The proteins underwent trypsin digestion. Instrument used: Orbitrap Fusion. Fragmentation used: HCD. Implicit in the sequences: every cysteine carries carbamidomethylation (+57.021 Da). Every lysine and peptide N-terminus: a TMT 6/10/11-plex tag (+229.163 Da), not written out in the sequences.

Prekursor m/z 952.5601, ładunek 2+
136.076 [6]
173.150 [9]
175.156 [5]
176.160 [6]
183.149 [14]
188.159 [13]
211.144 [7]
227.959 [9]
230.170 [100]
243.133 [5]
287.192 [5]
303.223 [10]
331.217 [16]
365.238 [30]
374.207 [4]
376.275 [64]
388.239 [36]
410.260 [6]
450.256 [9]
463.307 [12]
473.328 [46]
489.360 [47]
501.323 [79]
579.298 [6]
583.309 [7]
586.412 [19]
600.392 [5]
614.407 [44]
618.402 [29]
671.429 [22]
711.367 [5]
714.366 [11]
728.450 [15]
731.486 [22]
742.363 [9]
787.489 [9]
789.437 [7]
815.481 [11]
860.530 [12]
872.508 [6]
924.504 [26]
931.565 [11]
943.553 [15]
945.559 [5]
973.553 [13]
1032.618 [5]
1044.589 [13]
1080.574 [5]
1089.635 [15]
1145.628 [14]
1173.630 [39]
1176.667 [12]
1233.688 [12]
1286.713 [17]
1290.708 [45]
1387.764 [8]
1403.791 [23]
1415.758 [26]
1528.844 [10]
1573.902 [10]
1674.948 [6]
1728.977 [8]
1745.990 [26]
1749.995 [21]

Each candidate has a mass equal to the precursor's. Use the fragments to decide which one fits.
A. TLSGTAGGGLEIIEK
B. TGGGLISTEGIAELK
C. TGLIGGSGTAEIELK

C: TGLIGGSGTAEIELK. Matching the b and y ions to the spectrum gives 10 for A, 13 for B and 27 for C.

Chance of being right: 99%
Peak labels:
mz,ion
376.28,y1
489.36,y2
618.40,y3
731.49,y4
860.53,y5
931.57,y6
1032.62,y7
1089.64,y8
1176.67,y9
1233.69,y10
1290.71,y11
1403.79,y12
1573.90,y14
331.22,b1
388.24,b2
501.32,b3
614.41,b4
671.43,b5
728.45,b6
815.48,b7
872.51,b8
973.55,b9
1044.59,b10
1173.63,b11
1286.71,b12
1415.76,b13
1528.84,b14
600.39,y3-H2O
303.22,a1
473.33,a3
586.41,a4
787.49,a7
945.56,a9
1145.63,a11
1387.76,a13
943.55,precursor-H2O²⁺
243.13,internal EI
230.17,whole tag